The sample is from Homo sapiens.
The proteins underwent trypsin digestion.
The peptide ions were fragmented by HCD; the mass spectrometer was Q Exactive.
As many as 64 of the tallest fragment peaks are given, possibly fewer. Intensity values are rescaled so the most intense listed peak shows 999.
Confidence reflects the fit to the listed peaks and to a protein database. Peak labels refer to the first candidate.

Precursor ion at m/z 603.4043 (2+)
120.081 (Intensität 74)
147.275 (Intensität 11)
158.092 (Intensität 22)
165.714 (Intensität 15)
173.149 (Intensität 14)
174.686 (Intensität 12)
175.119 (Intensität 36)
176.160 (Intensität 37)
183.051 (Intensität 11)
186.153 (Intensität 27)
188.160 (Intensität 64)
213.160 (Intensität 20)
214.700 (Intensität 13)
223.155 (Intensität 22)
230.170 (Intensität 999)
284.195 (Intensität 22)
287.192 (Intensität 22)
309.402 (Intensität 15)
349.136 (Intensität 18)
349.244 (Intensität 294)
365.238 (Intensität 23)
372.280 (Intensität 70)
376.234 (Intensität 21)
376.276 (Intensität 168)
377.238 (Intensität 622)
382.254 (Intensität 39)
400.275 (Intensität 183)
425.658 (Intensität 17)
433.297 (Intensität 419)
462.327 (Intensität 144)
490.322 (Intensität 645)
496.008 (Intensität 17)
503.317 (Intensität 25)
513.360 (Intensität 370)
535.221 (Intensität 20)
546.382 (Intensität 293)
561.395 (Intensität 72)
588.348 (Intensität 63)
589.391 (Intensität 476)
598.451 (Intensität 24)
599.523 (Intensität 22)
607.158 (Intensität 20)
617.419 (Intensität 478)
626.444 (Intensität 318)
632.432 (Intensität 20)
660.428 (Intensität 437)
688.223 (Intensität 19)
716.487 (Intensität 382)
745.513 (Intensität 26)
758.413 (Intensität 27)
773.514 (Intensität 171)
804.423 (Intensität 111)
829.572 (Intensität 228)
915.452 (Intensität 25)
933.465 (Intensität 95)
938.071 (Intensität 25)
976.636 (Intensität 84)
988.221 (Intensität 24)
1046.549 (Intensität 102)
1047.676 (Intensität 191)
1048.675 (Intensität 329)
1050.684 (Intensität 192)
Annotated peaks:
y1+ 376.276
y2+ 433.297
y3+ 546.382
y5+ 716.487
y6+ 829.572
b1+ 377.238
b2+ 490.322
b4+ 660.428
b5+ 773.514
a1+ 349.244
a2+ 462.327
a4+ 632.432
a5+ 745.513
int(LIG) 284.195
Imm-F 120.081
whole tag 230.170
Assignment: (tmt)-FLIGLGK(tmt)
Confidence in the match: probable
Chemical formula: C53[13C]8H102N10[15N]2O12
Bonds covered: 5 of 6
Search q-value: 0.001
Protein: Cap-specific mRNA (nucleoside-2'-O-)-methyltransferase 1 (CMTR1, Q8N1G2)
Protein's organism: Homo sapiens